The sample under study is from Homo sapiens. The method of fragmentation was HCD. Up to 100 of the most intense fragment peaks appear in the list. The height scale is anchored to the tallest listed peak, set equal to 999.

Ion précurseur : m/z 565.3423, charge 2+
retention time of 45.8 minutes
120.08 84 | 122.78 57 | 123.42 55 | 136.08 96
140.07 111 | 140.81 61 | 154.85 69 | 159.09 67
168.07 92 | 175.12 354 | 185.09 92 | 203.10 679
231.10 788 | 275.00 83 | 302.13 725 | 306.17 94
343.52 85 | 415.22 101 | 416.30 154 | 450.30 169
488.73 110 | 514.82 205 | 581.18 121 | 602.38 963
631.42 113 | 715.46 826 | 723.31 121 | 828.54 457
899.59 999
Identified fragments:
899.59  y7
602.38  y4
715.46  y5
231.10  b2
302.13  b3
203.10  a2
828.54  y6
175.12  y1
514.82  y8(2+)
450.30  y7(2+)
416.30  y3
415.22  b4
159.09  imm W
Shortlist:
1. TEALLWLKR | confident
Precursor error: +4.0 ppm
Matched intensity: 82%
Residues whose order the peaks leave open: L7-K8